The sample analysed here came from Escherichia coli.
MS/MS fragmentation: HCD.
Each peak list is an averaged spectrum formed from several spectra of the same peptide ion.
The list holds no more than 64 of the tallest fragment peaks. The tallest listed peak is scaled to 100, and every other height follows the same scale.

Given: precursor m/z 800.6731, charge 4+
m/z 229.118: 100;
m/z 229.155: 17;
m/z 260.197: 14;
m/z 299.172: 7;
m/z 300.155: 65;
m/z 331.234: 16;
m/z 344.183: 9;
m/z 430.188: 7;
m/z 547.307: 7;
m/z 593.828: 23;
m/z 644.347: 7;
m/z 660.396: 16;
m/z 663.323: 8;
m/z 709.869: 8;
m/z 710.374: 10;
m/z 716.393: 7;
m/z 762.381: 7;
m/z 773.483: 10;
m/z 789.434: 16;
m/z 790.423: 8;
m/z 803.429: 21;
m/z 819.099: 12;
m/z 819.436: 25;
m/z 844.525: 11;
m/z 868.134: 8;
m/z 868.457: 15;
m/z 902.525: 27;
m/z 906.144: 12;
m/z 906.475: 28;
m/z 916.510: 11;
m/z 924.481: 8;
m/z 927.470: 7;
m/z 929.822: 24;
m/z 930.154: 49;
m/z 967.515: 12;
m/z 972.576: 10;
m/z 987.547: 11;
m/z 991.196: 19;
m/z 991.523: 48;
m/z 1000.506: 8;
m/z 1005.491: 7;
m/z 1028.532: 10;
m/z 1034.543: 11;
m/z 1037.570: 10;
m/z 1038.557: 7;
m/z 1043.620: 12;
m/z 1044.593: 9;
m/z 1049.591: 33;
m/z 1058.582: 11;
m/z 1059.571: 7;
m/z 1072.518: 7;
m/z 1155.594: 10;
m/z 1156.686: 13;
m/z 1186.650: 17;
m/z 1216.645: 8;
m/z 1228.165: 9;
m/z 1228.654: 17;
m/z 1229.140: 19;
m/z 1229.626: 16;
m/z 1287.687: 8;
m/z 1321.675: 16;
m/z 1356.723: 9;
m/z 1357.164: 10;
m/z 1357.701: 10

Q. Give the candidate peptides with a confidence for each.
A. VEALANFPIERDLVVDMTHFIESLEAIK (prob. 0.99)

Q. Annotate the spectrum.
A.
b2+ 229.12
b3+ 300.16
y24+++ 13C 930.15
y26+++ 13C 991.52
y9+ 1049.59
y23+++ 13C 906.48
y8+ 902.53
y21+++ 13C 819.44
y24+++ 929.82
y10++ 593.83
y21++ 13C2 1229.14
y26+++ 991.20
y21++ 13C 1228.65
y10+ 1186.65
y3+ 331.23
y21++ 13C3 1229.63
y7+ 789.43
y6+ 660.40
y22+++ 13C 868.46
y2+ 260.20
y23+++ 906.14
y21+++ 819.10
y25+++ 967.52
y18++ 1058.58
y12++ 13C 710.37
y21++ 1228.17
y22+++ 868.13
y11+ 1287.69
y12++ 709.87
y11++ 644.35
LAN internal 299.17